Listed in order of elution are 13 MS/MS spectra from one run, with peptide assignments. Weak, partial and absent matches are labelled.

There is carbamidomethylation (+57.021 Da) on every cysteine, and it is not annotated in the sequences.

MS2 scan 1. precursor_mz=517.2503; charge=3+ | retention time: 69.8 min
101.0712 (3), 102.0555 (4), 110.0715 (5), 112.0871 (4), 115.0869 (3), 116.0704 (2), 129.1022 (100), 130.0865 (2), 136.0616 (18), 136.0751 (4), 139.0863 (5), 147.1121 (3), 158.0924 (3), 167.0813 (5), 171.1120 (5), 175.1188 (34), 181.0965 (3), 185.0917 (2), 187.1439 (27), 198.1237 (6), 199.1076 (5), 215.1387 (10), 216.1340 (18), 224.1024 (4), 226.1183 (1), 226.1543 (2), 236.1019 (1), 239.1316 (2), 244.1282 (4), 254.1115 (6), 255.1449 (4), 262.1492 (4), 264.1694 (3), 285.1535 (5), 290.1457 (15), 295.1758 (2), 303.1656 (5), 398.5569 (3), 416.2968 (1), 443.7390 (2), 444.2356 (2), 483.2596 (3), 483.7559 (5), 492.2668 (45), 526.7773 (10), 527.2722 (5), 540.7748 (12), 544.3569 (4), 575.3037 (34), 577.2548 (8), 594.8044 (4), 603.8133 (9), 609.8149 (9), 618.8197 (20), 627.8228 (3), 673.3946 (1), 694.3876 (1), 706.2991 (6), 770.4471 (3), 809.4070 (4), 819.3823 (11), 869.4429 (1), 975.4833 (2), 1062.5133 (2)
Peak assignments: 492.2668: y8^2, 175.1188: y1, 575.3037: y10-H3PO4^2, 618.8197: y11-H3PO4^2, 216.1340: b2, 290.1457: y2, 526.7773: y9-H3PO4^2, 198.1237: b2-H2O, 483.7559: y8-NH3^2, 303.1656: b3, 285.1535: b3-H2O, 199.1076: b2-NH3, 102.0555: immonium E, 112.0871: immonium R-NH3, 158.0924: y1-NH3, 483.2596: y8-H2O^2, 443.7390: y7^2, 869.4429: y7-NH3, 694.3876: internal PPRLTE
Best candidate: SKSPS(+79.97)PPRLTEDR
Reliability: 99%
Formula: C61H105N20O25P | Share of listed intensity explained: 41%

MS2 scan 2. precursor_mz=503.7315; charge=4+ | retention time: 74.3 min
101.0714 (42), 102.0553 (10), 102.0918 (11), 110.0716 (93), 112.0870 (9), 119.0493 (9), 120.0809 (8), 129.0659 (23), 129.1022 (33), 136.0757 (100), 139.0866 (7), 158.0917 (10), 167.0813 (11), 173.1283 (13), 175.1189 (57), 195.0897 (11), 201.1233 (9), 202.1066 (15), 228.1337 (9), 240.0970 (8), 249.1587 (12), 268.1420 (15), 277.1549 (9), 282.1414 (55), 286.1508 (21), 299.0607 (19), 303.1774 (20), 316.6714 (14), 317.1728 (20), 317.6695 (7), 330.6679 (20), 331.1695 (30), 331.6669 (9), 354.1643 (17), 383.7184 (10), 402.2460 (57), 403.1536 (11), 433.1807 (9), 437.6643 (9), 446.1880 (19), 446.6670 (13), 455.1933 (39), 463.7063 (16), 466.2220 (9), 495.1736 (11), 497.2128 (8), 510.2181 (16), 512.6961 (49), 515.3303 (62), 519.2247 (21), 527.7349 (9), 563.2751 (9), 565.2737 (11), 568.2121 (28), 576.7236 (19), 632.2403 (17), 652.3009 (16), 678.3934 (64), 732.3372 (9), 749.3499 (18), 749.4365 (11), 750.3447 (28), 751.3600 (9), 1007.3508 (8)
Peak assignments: 136.0757: immonium Y, 110.0716: immonium H, 678.3934: y5, 515.3303: y4, 175.1189: y1, 402.2460: y3, 101.0714: immonium Q, 455.1933: b9-H3PO4^2, 568.2121: b10^2, 129.0659: internal GA, 286.1508: y2-NH3, 519.2247: b10-H3PO4^2, 303.1774: y2, 354.1643: b7-H3PO4^2, 632.2403: b11^2, 446.6670: b8^2, 249.1587: internal YL-CO, 749.4365: y6, 495.1736: b9-H2O^2, 403.1536: b7^2, 195.0897: b2, 158.0917: y1-NH3, 112.0870: immonium R-NH3, 437.6643: b8-H2O^2, 277.1549: internal YL, 228.1337: internal VQ, 1007.3508: b9
Best candidate: HGARTS(+79.97)DSDQQAYLVQR
Reliability: 65%
Runners-up: HGART(+79.97)SDSDQQAYLVQR - 35%

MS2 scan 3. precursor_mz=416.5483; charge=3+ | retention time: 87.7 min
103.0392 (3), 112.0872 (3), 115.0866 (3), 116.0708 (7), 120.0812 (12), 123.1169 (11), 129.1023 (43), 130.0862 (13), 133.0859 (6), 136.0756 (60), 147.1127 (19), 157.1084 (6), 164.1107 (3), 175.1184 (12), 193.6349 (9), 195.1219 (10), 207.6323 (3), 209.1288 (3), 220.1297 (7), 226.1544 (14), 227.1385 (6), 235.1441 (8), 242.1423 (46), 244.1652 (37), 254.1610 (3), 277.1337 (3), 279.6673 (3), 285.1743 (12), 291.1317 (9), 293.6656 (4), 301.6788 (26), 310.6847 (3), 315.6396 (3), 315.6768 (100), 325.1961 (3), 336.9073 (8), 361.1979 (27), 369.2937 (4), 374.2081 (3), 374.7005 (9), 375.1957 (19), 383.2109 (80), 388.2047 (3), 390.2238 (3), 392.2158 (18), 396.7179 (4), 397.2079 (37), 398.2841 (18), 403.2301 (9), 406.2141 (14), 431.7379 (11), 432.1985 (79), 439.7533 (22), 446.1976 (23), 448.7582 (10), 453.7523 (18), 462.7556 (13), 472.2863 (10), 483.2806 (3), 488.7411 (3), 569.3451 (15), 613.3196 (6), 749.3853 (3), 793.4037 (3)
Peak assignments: 315.6768: b5-H3PO4^2, 136.0756: immonium Y, 242.1423: b4-H3PO4^2, 129.1023: y1-H2O, 397.2079: b6-H3PO4^2, 244.1652: y2, 446.1976: b6^2, 147.1127: y1, 453.7523: b7-H3PO4^2, 226.1544: y2-H2O, 130.0862: y1-NH3, 120.0812: immonium F, 291.1317: b4^2, 227.1385: y2-NH3, 157.1084: b2^2, 207.6323: b3^2, 112.0872: immonium R-NH3, 483.2806: b4-H3PO4, 374.2081: internal YLP, 793.4037: b6-H3PO4
Best candidate: RRTS(+79.97)FYLPK
Reliability: 90%
Runners-up: RRT(+79.97)SFYLPK - 10%
Formula: C54H87N16O16P | Share of listed intensity explained: 46%

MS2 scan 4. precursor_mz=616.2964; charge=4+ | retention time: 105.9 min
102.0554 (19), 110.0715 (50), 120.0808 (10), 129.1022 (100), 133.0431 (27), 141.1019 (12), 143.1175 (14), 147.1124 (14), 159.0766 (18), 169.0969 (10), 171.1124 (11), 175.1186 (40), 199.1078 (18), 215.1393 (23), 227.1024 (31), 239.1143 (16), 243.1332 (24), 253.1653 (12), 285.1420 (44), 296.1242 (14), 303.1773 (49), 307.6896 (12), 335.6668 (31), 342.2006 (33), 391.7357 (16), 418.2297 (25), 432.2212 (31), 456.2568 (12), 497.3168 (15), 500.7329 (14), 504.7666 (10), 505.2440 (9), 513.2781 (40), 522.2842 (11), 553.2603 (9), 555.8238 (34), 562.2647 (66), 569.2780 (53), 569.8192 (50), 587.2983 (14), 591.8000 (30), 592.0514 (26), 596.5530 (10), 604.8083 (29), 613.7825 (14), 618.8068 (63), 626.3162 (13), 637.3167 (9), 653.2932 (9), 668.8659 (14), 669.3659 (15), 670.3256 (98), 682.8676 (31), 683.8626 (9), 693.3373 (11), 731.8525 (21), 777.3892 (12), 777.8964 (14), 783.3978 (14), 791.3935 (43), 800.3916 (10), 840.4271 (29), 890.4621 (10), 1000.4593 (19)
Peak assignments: 670.3256: y5, 562.2647: b9^2, 618.8068: b10^2, 569.2780: y4, 569.8192: b10-H3PO4^2, 110.0715: immonium H, 303.1773: y2, 285.1420: y4^2, 791.3935: b14-H3PO4^2, 175.1186: y1, 513.2781: b9-H3PO4^2, 342.2006: b6-H3PO4^2, 227.1024: internal PE, 682.8676: b12-H3PO4^2, 432.2212: y3, 335.6668: y5^2, 591.8000: prec-H3PO4^4, 840.4271: y7, 133.0431: immonium C(cam), 592.0514: prec-H3PO4^4 13C, 215.1393: internal IT, 731.8525: b12^2, 102.0554: immonium E, 1000.4593: y8, 199.1078: internal PE-CO, 391.7357: b7-H3PO4^2, 239.1143: internal TH, 500.7329: y8^2, 143.1175: internal GI-CO, 613.7825: y10^2, 253.1653: b2-NH3, 307.6896: b5^2, 456.2568: b8-H3PO4^2, 171.1124: internal GI, 505.2440: b8^2, 653.2932: y5-NH3, 553.2603: b9-H2O^2
Best candidate: IRSTRS(+79.97)VENLPECGITHEQR
Reliability: 80%
Runners-up: IRS(+79.97)TRSVENLPECGITHEQR - 10%; IRST(+79.97)RSVENLPECGITHEQR - 5%

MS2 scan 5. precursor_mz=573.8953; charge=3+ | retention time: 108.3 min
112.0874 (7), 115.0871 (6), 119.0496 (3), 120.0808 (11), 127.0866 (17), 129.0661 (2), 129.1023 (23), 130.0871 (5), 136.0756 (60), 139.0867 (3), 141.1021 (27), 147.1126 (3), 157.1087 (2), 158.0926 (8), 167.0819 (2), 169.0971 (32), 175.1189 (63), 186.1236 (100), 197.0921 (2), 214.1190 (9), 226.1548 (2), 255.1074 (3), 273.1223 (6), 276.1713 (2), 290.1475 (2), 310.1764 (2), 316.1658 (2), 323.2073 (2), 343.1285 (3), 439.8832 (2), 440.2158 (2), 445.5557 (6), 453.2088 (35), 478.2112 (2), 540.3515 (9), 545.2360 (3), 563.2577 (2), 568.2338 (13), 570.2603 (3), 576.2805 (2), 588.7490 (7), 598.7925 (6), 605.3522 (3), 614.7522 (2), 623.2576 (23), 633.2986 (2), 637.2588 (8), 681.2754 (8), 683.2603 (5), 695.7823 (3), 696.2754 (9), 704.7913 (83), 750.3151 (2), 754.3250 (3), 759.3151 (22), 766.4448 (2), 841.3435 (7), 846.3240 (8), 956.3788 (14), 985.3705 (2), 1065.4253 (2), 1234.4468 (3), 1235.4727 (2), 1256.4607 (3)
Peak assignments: 186.1236: a2, 704.7913: y11-H3PO4^2, 175.1189: y1, 136.0756: immonium Y, 453.2088: y3, 623.2576: y10-H3PO4^2, 568.2338: y4, 214.1190: b2, 846.3240: y6, 158.0926: y1-NH3, 588.7490: y9^2, 112.0874: immonium R-NH3, 273.1223: y2-NH3, 683.2603: y5, 545.2360: y8^2, 754.3250: y12-H3PO4^2, 290.1475: y2, 197.0921: b2-NH3, 157.1087: y1-H2O
Best candidate: NVYS(+79.97)SSRYDDYDR
Reliability: 95%
Formula: C69H99N20O30P | Share of listed intensity explained: 61%

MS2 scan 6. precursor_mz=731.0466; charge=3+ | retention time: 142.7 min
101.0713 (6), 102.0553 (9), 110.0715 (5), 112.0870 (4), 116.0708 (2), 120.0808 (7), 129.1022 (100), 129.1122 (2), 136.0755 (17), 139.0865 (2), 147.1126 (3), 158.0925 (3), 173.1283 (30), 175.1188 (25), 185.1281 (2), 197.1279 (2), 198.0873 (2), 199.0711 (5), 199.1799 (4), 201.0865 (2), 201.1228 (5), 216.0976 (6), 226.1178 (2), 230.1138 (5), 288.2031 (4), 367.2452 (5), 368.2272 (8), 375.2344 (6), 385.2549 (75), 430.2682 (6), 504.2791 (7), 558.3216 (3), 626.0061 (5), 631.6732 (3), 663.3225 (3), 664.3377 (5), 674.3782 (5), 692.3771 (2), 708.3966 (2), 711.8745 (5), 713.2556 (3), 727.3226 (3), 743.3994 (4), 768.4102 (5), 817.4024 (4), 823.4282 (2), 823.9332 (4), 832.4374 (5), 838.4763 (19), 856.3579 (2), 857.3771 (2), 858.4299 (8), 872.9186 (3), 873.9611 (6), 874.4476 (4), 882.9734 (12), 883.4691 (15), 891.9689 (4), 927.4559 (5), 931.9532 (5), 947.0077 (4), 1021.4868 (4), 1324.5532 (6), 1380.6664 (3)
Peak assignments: 385.2549: y3, 173.1283: a2, 175.1188: y1, 838.4763: y7, 883.4691: y16-H3PO4^2 13C, 882.9734: y16-H3PO4^2, 368.2272: y3-NH3, 101.0713: immonium Q, 430.2682: b4, 216.0976: internal SQ, 768.4102: y14-H3PO4^2, 664.3377: y17^3, 832.4374: y15-H3PO4^2, 201.1228: b2, 711.8745: y13-H3PO4^2, 931.9532: y16^2, 367.2452: y3-H2O, 230.1138: internal TQ, 288.2031: y2, 817.4024: y14^2, 112.0870: immonium R-NH3, 947.0077: y17-H3PO4^2, 158.0925: y1-NH3, 558.3216: b5, 872.9186: y15-NH3^2, 226.1178: internal PQ, 129.1122: immonium R, 198.0873: internal SQ-H2O
Best candidate: SLKTQLSQGRSS(+79.97)PQLDPLR
Reliability: 75%
Runners-up: SLKTQLSQGRS(+79.97)SPQLDPLR - 15%; SLKTQLS(+79.97)QGRSSPQLDPLR - 10%

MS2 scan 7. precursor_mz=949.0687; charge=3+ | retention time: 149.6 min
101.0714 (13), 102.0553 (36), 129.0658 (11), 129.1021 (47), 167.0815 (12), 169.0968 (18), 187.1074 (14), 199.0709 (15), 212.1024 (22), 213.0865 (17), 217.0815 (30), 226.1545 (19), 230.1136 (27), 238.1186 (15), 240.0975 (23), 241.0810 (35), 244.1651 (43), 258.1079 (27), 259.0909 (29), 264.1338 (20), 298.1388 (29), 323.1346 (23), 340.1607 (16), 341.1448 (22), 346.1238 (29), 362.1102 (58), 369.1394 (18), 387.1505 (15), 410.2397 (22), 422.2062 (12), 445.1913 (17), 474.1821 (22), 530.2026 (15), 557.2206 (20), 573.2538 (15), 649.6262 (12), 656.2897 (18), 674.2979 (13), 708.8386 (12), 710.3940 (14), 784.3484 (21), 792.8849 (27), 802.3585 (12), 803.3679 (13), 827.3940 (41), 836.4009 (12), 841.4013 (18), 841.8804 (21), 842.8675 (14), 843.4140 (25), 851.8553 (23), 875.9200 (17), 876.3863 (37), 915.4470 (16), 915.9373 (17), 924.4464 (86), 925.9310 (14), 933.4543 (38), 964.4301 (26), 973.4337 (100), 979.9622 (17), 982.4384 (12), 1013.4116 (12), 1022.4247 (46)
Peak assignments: 973.4337: y20-H3PO4^2, 362.1102: internal PPS(+79.97), 129.1021: y1-H2O, 1022.4247: y20^2, 244.1651: y2, 876.3863: y18-H3PO4^2, 102.0553: immonium E, 298.1388: b3-H2O, 346.1238: internal SEE, 792.8849: y17-H3PO4^2, 474.1821: internal SEEQ, 410.2397: y4-H3PO4, 784.3484: b7-H2O, 841.8804: y17^2, 226.1545: y2-H2O, 169.0968: b2-H2O, 656.2897: b6-H2O, 369.1394: internal EEQ-H2O, 445.1913: b4, 387.1505: internal EEQ, 530.2026: internal PPS(+79.97)PA, 573.2538: b5, 187.1074: b2, 710.3940: y7-H3PO4, 674.2979: b6, 101.0714: immonium Q, 708.8386: y15-H3PO4^2, 802.3585: b7, 1013.4116: y20-H2O^2
Best candidate: VSEEQTQPPS(+79.97)PAGAGMSTAMGRSPS(+79.97)PK
Reliability: 70%
Runners-up: VSEEQTQPPS(+79.97)PAGAGMSTAMGRS(+79.97)PSPK - 20%

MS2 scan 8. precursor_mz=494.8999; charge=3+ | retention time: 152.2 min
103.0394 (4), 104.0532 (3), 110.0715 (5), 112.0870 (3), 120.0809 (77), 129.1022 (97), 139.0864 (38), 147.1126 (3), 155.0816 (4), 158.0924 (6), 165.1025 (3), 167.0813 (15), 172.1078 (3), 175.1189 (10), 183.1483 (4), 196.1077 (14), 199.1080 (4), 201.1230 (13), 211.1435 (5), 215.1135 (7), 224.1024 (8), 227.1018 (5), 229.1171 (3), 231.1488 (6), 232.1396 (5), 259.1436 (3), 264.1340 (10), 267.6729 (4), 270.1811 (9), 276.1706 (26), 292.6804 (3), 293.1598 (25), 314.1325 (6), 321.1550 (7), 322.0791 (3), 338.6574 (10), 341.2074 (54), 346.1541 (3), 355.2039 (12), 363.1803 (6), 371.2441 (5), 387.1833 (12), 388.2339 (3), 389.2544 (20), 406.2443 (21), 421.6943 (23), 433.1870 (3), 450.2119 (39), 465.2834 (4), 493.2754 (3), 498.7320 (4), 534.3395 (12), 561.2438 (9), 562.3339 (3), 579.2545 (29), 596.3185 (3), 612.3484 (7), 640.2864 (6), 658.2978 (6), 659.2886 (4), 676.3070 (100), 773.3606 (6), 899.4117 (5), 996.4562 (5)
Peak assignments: 676.3070: y6, 120.0809: immonium F, 450.2119: y4, 579.2545: y5, 276.1706: b2, 421.6943: y8-H3PO4^2, 389.2544: b3, 387.1833: y7^2, 355.2039: b7-H3PO4^2, 175.1189: y1, 338.6574: y6^2, 561.2438: y5-H2O, 215.1135: y2-NH3, 612.3484: b6-H3PO4, 363.1803: y3, 773.3606: y7, 658.2978: y6-H2O, 158.0924: y1-NH3, 314.1325: internal PES, 232.1396: y2, 227.1018: internal PE, 996.4562: y10-H3PO4, 211.1435: internal IP, 371.2441: b3-H2O, 498.7320: y10-H3PO4^2, 155.0816: internal PG, 183.1483: internal IP-CO, 199.1080: internal PE-CO, 259.1436: b2-NH3, 322.0791: internal PGS(+79.97), 112.0870: immonium R-NH3, 346.1541: y3-NH3, 104.0532: immonium M, 433.1870: y4-NH3
Best candidate: FKIPGS(+79.97)PPESMGR
Reliability: 98%
Formula: C62H100N17O21PS | Share of listed intensity explained: 55%

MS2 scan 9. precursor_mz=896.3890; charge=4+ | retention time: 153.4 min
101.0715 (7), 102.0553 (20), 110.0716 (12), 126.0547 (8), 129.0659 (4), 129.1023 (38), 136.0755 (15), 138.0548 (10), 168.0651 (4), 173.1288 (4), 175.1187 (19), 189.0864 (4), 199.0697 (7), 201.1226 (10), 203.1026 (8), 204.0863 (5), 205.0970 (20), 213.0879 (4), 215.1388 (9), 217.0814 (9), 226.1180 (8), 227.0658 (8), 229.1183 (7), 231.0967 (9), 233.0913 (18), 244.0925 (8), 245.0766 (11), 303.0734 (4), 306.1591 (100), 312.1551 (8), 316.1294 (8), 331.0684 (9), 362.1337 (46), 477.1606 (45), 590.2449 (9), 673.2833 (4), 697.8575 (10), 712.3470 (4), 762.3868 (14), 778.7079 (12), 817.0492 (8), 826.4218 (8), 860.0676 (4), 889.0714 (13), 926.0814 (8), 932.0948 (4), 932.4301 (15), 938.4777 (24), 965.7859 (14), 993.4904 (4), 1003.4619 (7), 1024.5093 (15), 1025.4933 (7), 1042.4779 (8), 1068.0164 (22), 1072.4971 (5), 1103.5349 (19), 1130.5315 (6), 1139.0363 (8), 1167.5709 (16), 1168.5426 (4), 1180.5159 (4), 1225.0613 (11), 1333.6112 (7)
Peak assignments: 306.1591: y2, 362.1337: b3-H3PO4, 477.1606: b4-H3PO4, 938.4777: y17^2, 1068.0164: y20^2, 102.0553: immonium E, 1103.5349: y21^2, 175.1187: y1, 233.0913: b2-H3PO4, 1167.5709: y23^2, 1024.5093: y19^2, 136.0755: immonium Y, 965.7859: y28^3, 762.3868: y14^2, 889.0714: y26^3, 778.7079: y23^3, 110.0716: immonium H, 245.0766: internal ED, 1225.0613: y24^2, 697.8575: y13^2, 201.1226: internal DL-CO, 217.0814: internal ES, 215.1388: internal LT, 590.2449: b5-H3PO4, 331.0684: b2, 231.0967: internal TE, 817.0492: y24^3, 826.4218: y15^2, 244.0925: internal DGA, 227.0658: internal ED-H2O, 203.1026: internal TE-CO, 1139.0363: y22^2, 229.1183: internal DL, 199.0697: internal ES-H2O, 101.0715: internal GA-CO, 1003.4619: y29^3, 1130.5315: y22-NH3^2, 932.0948: y27^3, 303.0734: a2, 189.0864: internal ES-CO, 860.0676: y25^3, 213.0879: internal TE-H2O, 129.0659: internal GA, 712.3470: y20^3
Best candidate: S(+79.97)YEDLTESEDGAASGDSHKEGTRGPPPLPTDMR
Reliability: 99%
Formula: C144H225N42O61PS | Share of listed intensity explained: 77%

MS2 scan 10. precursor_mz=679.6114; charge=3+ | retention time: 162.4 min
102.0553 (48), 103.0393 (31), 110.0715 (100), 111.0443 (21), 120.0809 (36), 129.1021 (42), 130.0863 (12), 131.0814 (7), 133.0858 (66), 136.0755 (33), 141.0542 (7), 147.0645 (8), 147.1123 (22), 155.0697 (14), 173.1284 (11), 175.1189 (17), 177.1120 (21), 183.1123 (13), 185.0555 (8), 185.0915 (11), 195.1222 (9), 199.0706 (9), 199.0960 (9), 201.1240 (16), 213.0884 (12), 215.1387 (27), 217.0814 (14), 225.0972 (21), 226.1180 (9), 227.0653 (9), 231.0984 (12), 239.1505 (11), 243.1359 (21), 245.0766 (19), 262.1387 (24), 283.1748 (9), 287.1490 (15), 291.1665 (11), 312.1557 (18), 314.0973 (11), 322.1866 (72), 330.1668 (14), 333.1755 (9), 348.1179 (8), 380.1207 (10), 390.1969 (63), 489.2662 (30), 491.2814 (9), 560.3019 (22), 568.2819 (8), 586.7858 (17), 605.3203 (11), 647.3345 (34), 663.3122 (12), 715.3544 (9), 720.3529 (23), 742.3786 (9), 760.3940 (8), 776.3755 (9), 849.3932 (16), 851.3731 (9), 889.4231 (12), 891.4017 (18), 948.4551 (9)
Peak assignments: 390.1969: y4, 102.0553: immonium E, 129.1021: y1-H2O, 647.3345: y7, 136.0755: immonium Y, 489.2662: y5, 215.1387: a2, 262.1387: y2, 147.1123: y1, 560.3019: y6, 243.1359: b2, 891.4017: y9, 312.1557: b3-H2O, 330.1668: b3, 130.0863: y1-NH3, 333.1755: y3, 776.3755: y8
Best candidate: LESLYS(+79.97)DEEDESAVGADK
Reliability: 65%
Runners-up: LESLY(+79.97)SDEEDESAVGADK - 25%; LES(+79.97)LYSDEEDESAVGADK - 5%

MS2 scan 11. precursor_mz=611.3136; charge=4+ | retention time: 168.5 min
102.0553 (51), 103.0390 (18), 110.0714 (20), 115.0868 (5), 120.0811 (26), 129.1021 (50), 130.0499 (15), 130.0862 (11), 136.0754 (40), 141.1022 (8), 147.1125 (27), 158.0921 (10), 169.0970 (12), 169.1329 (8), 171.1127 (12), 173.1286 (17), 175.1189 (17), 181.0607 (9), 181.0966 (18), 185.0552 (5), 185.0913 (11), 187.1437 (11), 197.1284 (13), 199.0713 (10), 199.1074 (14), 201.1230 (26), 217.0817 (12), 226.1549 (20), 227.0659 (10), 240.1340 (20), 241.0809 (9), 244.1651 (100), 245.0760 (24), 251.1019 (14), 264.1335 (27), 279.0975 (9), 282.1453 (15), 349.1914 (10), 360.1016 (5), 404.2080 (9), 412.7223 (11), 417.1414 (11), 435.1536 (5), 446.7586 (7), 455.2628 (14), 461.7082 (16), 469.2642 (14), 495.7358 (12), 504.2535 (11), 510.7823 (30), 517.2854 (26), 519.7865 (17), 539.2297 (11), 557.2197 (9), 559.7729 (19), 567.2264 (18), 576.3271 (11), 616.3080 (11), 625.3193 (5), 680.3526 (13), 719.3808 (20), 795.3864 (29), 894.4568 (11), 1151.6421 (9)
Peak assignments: 244.1651: y2, 129.1021: y1-H2O, 136.0754: immonium Y, 795.3864: y7, 147.1125: y1, 226.1549: y2-H2O, 559.7729: b10-H2O^2, 519.7865: b10-H3PO4^2, 461.7082: b8^2, 469.2642: b9-H3PO4^2, 680.3526: y6, 412.7223: b8-H3PO4^2, 616.3080: b11-H2O^2, 576.3271: b11-H3PO4^2, 130.0862: y1-NH3, 894.4568: y8, 1151.6421: b11-H3PO4, 625.3193: b11^2
Best candidate: GRKLS(+79.97)GDQITLPTTVDYSSVPK
Reliability: 90%
Formula: C103H173N28O38P | Share of listed intensity explained: 38%

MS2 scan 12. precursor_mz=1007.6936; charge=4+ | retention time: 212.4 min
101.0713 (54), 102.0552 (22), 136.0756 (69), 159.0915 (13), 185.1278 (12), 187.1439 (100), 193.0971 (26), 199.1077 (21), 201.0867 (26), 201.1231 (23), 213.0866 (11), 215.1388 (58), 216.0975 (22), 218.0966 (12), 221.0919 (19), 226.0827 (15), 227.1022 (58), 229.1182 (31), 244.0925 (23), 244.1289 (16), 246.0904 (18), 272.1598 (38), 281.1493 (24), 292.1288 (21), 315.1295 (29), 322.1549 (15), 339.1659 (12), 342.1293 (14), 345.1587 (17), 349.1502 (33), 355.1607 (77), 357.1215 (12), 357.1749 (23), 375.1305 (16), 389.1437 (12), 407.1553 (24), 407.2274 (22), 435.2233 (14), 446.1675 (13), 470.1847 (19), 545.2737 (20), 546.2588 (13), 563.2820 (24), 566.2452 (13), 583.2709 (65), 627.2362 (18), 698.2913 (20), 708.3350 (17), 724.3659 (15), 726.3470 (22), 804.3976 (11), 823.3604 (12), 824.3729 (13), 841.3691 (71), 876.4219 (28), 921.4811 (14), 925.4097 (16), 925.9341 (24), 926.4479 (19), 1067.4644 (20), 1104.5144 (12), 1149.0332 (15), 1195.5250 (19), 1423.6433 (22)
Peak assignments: 187.1439: a2, 355.1607: internal PEQ, 841.3691: b7, 136.0756: immonium Y, 583.2709: internal PEQLD, 215.1388: b2, 101.0713: immonium Q, 272.1598: b3, 349.1502: internal GYQ, 315.1295: internal AEN, 281.1493: y2, 407.1553: internal QYD, 563.2820: b5, 357.1749: internal QLD, 407.2274: a4, 1423.6433: b12, 102.0552: immonium E, 726.3470: b6, 1067.4644: b9, 545.2737: b5-H2O, 470.1847: internal DPEQ, 1195.5250: b10, 345.1587: internal NMV, 708.3350: b6-H2O, 375.1305: internal ENM, 925.4097: y15-H3PO4^2, 724.3659: y5, 435.2233: b4, 921.4811: y7-H3PO4, 342.1293: internal DPE, 446.1675: internal AENM, 546.2588: b5-NH3, 159.0915: immonium W, 823.3604: b7-H2O, 357.1215: internal ENM-H2O
Best candidate: TLGYQYDPEQLDLAENMVSQNDGS(+79.97)FIS(+79.97)KKEWYV
Reliability: 50%
Runners-up: TLGYQYDPEQLDLAENMVS(+79.97)QNDGSFIS(+79.97)KKEWYV - 35%

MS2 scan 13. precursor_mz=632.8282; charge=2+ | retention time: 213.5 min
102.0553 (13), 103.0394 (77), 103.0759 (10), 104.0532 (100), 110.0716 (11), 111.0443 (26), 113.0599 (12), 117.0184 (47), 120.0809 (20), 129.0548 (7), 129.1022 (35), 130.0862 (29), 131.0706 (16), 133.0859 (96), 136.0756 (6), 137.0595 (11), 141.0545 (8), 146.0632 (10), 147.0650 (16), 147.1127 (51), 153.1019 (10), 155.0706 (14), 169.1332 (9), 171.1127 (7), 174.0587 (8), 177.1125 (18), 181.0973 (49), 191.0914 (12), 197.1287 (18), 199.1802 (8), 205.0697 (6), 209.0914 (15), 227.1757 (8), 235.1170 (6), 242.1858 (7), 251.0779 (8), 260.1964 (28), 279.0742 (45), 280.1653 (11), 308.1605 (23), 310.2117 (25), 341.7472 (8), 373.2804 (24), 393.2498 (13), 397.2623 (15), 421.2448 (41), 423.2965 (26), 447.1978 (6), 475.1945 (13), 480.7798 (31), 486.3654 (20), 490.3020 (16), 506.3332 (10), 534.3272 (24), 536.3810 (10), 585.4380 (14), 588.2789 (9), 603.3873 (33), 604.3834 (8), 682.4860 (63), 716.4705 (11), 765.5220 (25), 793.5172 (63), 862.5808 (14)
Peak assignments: 104.0532: immonium M, 682.4860: y6, 147.1127: y1, 129.1022: y1-H2O, 480.7798: y8^2, 130.0862: y1-NH3, 260.1964: y2, 423.2965: internal PVIL, 765.5220: y7-H3PO4, 310.2117: internal PVI, 373.2804: y3, 486.3654: y4, 862.5808: y8-H3PO4, 585.4380: y5, 475.1945: internal PT(+79.97)PV, 146.0632: a1, 536.3810: internal PVILL, 588.2789: internal PT(+79.97)PVI, 174.0587: b1, 341.7472: y6^2, 242.1858: y2-H2O
Best candidate: (+42.01)-MMPT(+79.97)PVILLK
Reliability: 99%
Formula: C55H98N11O16PS2 | Share of listed intensity explained: 38%

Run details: The analysed material came from Homo sapiens. Sample details: health: multiple myeloma; strain: AMO-1; extract: phosphopeptide enrichment (Fe3+-IMAC). Proteolytic enzyme: trypsin. Note that the data were acquired on Q Exactive Plus with HCD fragmentation.